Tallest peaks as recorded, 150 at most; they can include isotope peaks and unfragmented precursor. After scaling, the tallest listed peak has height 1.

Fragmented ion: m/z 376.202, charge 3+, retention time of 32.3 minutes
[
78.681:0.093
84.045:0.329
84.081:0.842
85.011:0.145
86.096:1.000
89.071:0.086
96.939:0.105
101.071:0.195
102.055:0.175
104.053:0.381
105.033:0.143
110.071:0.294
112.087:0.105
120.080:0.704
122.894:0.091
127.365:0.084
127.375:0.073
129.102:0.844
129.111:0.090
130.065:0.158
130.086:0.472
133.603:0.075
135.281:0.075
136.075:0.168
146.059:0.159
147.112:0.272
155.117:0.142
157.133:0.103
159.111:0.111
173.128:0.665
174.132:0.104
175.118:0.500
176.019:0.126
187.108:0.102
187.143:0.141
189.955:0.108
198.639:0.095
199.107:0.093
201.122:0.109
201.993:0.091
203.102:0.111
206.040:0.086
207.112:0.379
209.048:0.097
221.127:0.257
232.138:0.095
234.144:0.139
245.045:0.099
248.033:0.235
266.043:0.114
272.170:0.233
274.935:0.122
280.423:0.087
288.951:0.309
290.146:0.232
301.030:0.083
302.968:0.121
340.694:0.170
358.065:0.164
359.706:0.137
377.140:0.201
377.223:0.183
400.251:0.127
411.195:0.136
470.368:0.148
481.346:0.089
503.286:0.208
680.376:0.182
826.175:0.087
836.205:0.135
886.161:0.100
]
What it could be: {"TTFPPGTHIR": "65%"}
Ion assignments: 86.096 imm L/I, 120.080 imm F, 175.118 y1, 110.071 imm H, 680.376 y6, 340.694 y6++, 411.195 b8-H2O++, 203.102 b2, 112.087 imm R-NH3

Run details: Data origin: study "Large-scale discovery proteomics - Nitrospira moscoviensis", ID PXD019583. The analysed material came from Nitrospira moscoviensis. Soluble proteins: bead/sonication lysis, TCA precipitation, urea, DTT/IAM, trypsin, high pH RP fractionation (8 fractions). Membranes: French press, ultracentrifugation, DDM solubilisation, LysC/trypsin/chymotrypsin digests, Oasis HLB. Nano-LC DDA on Q Exactive Plus, duplicate injections. Conditions of this sample: run type: fraction series; strain: M-1; genome: NZ_CP011801.1; material: cells; medium: NOB mineral salts medium with nitrite; setting: membrane bioreactor, steady state; extract: soluble protein fraction, high pH reversed-phase fractionated; fraction: high pH fraction 4. Digestion was done with trypsin.